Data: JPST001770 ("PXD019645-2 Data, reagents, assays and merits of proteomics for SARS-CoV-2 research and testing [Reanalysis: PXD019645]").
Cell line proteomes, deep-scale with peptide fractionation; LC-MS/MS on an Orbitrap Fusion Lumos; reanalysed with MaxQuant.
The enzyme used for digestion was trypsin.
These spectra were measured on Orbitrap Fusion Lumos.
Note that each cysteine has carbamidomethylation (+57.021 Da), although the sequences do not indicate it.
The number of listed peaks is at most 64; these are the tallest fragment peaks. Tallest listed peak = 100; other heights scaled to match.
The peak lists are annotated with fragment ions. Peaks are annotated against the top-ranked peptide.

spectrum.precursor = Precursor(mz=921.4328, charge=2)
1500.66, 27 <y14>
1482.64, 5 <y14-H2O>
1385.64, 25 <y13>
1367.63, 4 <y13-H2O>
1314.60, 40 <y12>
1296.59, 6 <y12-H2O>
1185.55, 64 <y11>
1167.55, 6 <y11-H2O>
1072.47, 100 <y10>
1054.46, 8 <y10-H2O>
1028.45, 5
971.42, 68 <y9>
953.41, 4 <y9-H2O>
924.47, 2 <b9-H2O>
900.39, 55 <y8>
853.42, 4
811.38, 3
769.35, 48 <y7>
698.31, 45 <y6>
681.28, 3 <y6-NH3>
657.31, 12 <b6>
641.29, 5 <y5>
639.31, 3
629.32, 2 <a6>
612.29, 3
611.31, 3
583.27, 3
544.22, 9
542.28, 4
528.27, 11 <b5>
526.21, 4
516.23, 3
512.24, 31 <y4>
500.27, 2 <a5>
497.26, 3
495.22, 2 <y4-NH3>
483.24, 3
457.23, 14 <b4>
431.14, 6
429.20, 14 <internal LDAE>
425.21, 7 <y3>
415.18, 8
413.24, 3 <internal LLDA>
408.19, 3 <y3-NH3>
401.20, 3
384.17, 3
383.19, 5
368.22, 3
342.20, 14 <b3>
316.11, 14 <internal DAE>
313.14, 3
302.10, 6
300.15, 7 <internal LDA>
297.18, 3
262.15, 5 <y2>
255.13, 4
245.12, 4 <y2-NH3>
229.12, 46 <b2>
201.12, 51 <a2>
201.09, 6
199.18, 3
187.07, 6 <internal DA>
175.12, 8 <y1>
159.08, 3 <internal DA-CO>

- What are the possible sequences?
  DLLDAELTAMAGESYSR
Estimated probability: 99%
Other contenders: n/a